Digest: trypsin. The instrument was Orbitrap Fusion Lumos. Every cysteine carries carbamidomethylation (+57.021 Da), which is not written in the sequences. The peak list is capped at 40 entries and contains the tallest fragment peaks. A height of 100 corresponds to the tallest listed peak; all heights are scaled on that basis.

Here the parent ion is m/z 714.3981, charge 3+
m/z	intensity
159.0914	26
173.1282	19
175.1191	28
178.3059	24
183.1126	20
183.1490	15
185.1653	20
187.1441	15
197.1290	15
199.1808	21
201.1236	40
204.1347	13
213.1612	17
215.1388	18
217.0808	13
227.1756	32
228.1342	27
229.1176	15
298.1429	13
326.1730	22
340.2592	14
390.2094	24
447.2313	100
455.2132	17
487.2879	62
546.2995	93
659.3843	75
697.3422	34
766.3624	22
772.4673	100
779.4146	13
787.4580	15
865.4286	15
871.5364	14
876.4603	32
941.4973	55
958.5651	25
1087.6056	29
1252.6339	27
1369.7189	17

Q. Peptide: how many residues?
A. 21 residues.

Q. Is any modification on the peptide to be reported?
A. The answer is no.

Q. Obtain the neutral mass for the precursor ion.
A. 2140.172 Da, calculated as (m/z − 1.00728) × 3.

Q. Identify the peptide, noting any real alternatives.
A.
  KSSAIPLDEIESVILVGGGTR: 0.99

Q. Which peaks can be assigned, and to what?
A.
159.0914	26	?
173.1282	19	?
175.1191	28	y1+
178.3059	24	?
183.1126	20	?
183.1490	15	?
185.1653	20	internal-VI-CO
187.1441	15	?
197.1290	15	?
199.1808	21	internal-IL-CO
201.1236	40	internal-LD-CO
204.1347	13	?
213.1612	17	internal-VI
215.1388	18	?
217.0808	13	internal-ES
227.1756	32	internal-IL
228.1342	27	?
229.1176	15	internal-LD
298.1429	13	?
326.1730	22	internal-PLD
340.2592	14	?
390.2094	24	y4+
447.2313	100	y5+
455.2132	17	internal-PLDE
487.2879	62	b5+
546.2995	93	y6+
659.3843	75	y7+
697.3422	34	internal-PLDEIE
766.3624	22	?
772.4673	100	y8+
779.4146	13	?
787.4580	15	?
865.4286	15	?
871.5364	14	y9+
876.4603	32	?
941.4973	55	b9+
958.5651	25	y10+
1087.6056	29	y11+
1252.6339	27	b12-H2O+
1369.7189	17	b13+

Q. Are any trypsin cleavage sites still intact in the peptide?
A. 1, after K1.

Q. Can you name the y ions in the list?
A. y1, y4, y5, y6, y7, y8, y9, y10 and y11.

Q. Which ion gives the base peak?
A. m/z 772.4673: y8+, the last 8 residues (ILVGGGTR), charge 1+.

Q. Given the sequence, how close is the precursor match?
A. -0.7 ppm, based on a calculated m/z of 714.3986.